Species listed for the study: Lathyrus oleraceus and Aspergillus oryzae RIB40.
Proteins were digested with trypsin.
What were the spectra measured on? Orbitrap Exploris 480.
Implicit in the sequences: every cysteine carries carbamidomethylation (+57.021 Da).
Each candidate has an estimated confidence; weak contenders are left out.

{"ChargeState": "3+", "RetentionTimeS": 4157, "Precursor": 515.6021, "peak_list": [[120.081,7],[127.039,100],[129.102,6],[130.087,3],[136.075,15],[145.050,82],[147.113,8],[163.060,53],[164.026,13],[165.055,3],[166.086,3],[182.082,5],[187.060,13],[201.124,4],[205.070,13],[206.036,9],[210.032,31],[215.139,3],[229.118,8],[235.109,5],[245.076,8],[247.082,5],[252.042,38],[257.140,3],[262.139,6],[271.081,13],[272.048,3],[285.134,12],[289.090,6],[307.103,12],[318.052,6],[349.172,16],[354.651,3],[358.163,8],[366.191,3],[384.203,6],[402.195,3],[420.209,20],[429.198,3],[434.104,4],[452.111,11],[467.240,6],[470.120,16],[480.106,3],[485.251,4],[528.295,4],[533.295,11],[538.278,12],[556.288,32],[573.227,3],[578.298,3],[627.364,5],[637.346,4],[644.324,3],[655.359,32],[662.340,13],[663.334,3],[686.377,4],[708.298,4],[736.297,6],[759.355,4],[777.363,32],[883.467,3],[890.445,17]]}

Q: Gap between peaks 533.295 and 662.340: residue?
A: Delta = 129.045; match: glutamate (E) (residue mass 129.043).

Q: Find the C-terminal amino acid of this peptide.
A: Lysine (K)

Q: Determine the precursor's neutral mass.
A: 1543.784 Da, obtained as 3 × (m/z − 1.00728).

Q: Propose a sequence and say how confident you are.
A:
#1 HFVTAVLDELASDK (almost certain, 99%)

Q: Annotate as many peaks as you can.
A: 147.113: y1; 262.139: y2; 349.172: y3; 420.209: y4; 533.295: y5; 662.340: y6; 777.363: y7; 890.445: y8; 285.134: b2; 384.203: b3; 485.251: b4; 556.288: b5; 655.359: b6; 883.467: b8; 129.102: y1-H2O; 130.087: y1-NH3; 166.086: y3-H2O^2; 402.195: y4-H2O; 644.324: y6-H2O; 759.355: y7-H2O; 366.191: b3-H2O; 467.240: b4-H2O; 538.278: b5-H2O; 637.346: b6-H2O; 257.140: a2; 528.295: a5; 627.364: a6; 358.163: int(LDE); 429.198: int(DELA); 120.081: immonium F

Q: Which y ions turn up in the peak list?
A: y1, y2, y3, y4, y5, y6, y7 and y8.

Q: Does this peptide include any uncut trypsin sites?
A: None.